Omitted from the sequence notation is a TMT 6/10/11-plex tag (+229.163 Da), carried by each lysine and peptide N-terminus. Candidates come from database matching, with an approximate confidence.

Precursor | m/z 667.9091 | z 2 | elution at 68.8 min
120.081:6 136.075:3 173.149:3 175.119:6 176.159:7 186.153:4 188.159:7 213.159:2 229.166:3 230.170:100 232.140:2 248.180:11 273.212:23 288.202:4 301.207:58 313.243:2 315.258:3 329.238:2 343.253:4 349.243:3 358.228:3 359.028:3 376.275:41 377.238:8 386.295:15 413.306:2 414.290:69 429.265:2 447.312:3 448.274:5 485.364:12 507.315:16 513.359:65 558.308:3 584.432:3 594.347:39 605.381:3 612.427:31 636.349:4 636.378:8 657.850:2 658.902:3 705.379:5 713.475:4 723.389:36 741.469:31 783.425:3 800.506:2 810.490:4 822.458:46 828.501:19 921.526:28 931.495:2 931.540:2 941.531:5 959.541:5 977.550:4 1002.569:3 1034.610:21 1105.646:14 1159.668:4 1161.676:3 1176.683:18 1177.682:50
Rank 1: ALVVESMK 0.99
Modified residues: only the fixed ones | Formula: C54[13C]8H109N11[15N]2O16S | Calculated monoisotopic mass: 1333.8045 Da | Mass error: -0.6 ppm | Backbone bonds with an ion: 7 of 7 | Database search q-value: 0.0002 | Protein match: Cytosolic Fe-S cluster assembly factor Nubp1 homolog (Nubp1, Q9VJI9)
Marked peaks: int. LV 213.159 | intact tag 230.170 | a1 273.212 | b1 301.207 | y1 376.275 | a2 386.295 | b2 414.290 | a3 485.364 | y2 507.315 | b3 513.359 | a4 584.432 | y3 594.347 | b4 612.427 | precursor-H2O++ 658.902 | y4-H2O 705.379 | a5 713.475 | y4 723.389 | b5 741.469 | a6 800.506 | b6-H2O 810.490 | y5 822.458 | b6 828.501 | y6 921.526 | a7 931.540 | b7-H2O 941.531 | b7 959.541 | y7 1034.610

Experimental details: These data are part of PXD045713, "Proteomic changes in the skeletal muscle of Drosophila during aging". Sample from Drosophila melanogaster. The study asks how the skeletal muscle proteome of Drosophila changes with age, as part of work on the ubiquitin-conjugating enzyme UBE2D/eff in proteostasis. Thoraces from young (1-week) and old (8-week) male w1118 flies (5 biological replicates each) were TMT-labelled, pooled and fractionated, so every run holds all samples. The sample: run type: fraction series; strain: w1118; material: thorax (skeletal muscle), male; mixed conditions: age 1 week and 8 weeks; fraction: 2. Proteins were cut into peptides with trypsin. MS2 spectra: HCD, acquired on Orbitrap Fusion.